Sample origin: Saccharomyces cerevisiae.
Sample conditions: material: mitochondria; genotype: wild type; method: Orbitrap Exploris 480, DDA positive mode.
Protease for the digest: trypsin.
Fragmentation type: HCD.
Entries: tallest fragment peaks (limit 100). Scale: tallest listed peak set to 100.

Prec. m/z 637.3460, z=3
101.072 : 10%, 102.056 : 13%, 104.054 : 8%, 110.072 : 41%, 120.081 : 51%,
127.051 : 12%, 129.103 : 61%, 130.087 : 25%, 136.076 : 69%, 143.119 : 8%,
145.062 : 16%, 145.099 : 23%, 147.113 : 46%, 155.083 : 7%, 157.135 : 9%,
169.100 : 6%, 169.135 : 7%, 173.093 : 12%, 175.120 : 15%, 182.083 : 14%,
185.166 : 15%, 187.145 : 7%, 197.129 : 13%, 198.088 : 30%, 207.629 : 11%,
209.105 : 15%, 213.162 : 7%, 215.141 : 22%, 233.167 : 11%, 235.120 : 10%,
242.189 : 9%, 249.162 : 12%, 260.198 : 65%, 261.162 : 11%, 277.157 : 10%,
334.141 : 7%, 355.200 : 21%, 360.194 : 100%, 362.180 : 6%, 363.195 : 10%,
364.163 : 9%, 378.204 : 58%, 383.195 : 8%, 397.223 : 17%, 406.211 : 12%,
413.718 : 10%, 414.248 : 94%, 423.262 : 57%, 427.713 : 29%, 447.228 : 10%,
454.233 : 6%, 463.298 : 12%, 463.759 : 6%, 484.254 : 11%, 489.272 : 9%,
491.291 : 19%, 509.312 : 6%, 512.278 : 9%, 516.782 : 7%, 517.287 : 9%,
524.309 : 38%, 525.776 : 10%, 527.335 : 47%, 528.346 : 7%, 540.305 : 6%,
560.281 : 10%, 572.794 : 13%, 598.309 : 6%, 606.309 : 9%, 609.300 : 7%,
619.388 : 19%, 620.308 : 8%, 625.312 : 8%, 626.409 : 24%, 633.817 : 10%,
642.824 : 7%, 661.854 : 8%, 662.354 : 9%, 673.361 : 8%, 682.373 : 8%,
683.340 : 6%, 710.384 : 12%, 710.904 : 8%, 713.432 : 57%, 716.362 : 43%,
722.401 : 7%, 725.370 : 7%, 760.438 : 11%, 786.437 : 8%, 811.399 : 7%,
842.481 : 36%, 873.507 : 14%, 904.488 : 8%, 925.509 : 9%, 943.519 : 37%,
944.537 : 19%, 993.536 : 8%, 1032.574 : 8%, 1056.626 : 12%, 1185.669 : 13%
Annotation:
m/z 175.12: y(1) +R
m/z 414.25: y(4) +PAA
m/z 207.63: y(4)^2
m/z 527.34: y(5) +L
m/z 626.41: y(6) +V
m/z 713.43: y(7) +S
m/z 842.48: y(8) +E
m/z 943.52: y(9) +T
m/z 1056.63: y(10) +L
m/z 1185.67: y(11) +E
m/z 661.85: y(12)^2 +H
m/z 710.38: y(13)^2 +P
m/z 145.06: b(1) +[Carbamyl]-T
m/z 725.37: b(6)
m/z 363.20: b(6)^2
m/z 427.71: b(7)^2 +E
m/z 484.25: b(8)^2 +L
m/z 642.82: b(11)^2 +TES
m/z 397.22: y(4)-NH3
m/z 925.51: y(9)-H2O
m/z 463.76: y(9)-NH3^2
m/z 198.09: b(2)-H2O
m/z 525.78: b(9)-H2O^2
m/z 633.82: b(11)-H2O^2
m/z 683.34: b(12)-H2O^2
m/z 364.16: int(PHE)
m/z 102.06: imm(E)
m/z 110.07: imm(H)
m/z 120.08: imm(F)
m/z 662.35: y(12)^2 isotope
Possible sequences:
1) [Carbamyl]-TAFKPHELTESVLPAAR	medium
Neutral mass: 1909.016 Da